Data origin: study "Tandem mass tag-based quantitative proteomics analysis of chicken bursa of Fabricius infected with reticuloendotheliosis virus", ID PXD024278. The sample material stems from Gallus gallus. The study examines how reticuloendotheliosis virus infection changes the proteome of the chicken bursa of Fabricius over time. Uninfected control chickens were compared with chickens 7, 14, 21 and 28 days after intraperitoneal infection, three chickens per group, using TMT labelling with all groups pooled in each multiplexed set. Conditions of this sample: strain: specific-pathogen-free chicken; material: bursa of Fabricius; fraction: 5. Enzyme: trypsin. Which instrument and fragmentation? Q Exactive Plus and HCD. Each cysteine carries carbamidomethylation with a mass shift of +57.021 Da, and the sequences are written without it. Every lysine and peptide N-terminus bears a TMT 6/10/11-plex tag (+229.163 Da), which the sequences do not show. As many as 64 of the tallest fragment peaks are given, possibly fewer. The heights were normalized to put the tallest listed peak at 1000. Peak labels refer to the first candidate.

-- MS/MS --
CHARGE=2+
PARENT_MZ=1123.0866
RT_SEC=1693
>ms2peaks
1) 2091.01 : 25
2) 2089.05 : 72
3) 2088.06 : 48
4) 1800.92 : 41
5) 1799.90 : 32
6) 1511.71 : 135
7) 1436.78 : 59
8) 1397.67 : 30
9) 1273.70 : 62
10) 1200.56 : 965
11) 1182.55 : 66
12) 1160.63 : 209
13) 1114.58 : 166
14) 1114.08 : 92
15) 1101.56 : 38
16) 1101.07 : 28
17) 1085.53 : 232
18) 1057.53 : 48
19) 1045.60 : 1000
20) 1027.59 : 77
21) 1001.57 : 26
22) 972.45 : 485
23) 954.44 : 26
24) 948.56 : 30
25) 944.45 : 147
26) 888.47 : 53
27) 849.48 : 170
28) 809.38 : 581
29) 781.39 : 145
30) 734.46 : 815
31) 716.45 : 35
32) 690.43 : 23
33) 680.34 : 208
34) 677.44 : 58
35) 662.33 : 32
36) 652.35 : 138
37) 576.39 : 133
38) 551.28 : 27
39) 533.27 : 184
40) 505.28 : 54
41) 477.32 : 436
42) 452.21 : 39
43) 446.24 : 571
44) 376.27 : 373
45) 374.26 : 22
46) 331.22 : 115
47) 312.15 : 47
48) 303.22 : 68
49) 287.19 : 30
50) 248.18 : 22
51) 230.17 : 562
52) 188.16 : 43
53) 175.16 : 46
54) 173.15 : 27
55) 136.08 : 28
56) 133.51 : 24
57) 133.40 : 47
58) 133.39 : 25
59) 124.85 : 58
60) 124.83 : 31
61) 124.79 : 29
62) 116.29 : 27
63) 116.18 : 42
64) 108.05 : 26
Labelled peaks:
y(8): 1045.60
b(8): 1200.56
y(5): 734.46
b(5): 809.38
b(2): 446.24
intact tag: 230.17
b(6): 972.45
y(2): 477.32
y(1): 376.27
b(7): 1085.53
y(9): 1160.63
b(4): 680.34
b(3): 533.27
y(6): 849.48
prec-NH3++: 1114.58
a(6): 944.45
a(5): 781.39
a(4): 652.35
b(11): 1511.71
y(3): 576.39
b(1): 331.22
prec-H2O++: 1114.08
y(8)-H2O: 1027.59
a(1): 303.22
b(8)-H2O: 1182.55
y(10): 1273.70
y(11): 1436.78
y(4): 677.44
a(3): 505.28
a(7): 1057.53
int(DPV): 312.15
y(5)-H2O: 716.45
b(4)-H2O: 662.33
y(7): 948.56
Y immonium: 136.08
b(6)-H2O: 954.44
Rank 1: TDSFEYIDPVDGTVTK
Confidence: 99%
Modifications: only the fixed ones | Elemental formula: C95[13C]8H159N19[15N]2O34 | Theoretical neutral mass: 2244.1567 Da | Mass error: +0.8 ppm | Protein's organism: Gallus gallus | Neutral mass: 2244.159 Da | Residues whose order the peaks leave open: none